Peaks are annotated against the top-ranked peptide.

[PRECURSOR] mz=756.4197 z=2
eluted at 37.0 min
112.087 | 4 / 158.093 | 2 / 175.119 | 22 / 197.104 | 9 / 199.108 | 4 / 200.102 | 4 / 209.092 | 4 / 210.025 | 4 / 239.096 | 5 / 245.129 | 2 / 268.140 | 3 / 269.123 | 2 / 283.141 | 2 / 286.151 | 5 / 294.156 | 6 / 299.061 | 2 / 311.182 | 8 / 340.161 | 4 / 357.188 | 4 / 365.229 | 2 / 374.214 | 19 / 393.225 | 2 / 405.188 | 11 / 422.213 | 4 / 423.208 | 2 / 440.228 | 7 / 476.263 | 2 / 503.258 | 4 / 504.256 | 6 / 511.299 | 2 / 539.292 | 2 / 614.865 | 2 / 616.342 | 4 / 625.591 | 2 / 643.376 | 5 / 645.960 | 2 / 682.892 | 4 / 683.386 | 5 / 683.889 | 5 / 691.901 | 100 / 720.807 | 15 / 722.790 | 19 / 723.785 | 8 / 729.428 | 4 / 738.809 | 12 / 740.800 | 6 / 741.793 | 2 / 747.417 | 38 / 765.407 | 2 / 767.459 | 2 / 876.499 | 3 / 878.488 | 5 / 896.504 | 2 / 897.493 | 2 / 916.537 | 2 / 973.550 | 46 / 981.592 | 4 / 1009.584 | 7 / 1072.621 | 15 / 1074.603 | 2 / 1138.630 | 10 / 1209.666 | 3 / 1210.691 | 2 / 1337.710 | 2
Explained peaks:
* 175.119 = y1 +R
* 374.214 = y3 +AQ
* 503.258 = y4 +E
* 616.342 = y5 +L
* 729.428 = y6 +L
* 876.499 = y7 +F
* 973.550 = y8 +P
* 1072.621 = y9 +V
* 614.865 = y10++ +R
* 643.376 = y11++ +G
* 691.901 = y12++ +P
* 440.228 = b4
* 539.292 = b5 +V
* 896.504 = b8 +PFL
* 1009.584 = b9 +L
* 1138.630 = b10 +E
* 1209.666 = b11 +A
* 1337.710 = b12 +Q
* 158.093 = y1-NH3
* 286.151 = y2-NH3
* 357.188 = y3-NH3
* 1210.691 = y10-H2O
* 682.892 = y12-H2O++
* 683.386 = y12-NH3++
* 209.092 = b2-H2O
* 422.213 = b4-H2O
* 765.407 = b7-H2O
* 878.488 = b8-H2O
* 199.108 = a2
* 511.299 = a5
* 981.592 = a9
* 747.417 = prec-H2O++
* 200.102 = internal AQ
* 245.129 = internal PF
* 311.182 = internal PGR
* 112.087 = R-NH3 immonium
* 683.889 = y12-NH3++ isotope
Candidate peptides: {"EPGRVPFLLEAQR": "very strong"}
Modified residues: none
Formula: C68H110N20O19
Calculated monoisotopic mass: 1510.8256 Da
Mass error: -0.5 ppm
Bond coverage: 12 of 12
Protein match: Nuclear pore membrane glycoprotein 210-like (NUP210L, Q5VU65)
Residues: 51-63
Observed mass: 1510.825 Da

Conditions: Organism(s): Homo sapiens. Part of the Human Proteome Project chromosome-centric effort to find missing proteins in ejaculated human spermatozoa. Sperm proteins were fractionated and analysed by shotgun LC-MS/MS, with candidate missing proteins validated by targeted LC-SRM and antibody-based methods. Experimental condition: material: ejaculated spermatozoa. Cleavage enzyme: trypsin. Fragmentation was carried out by HCD.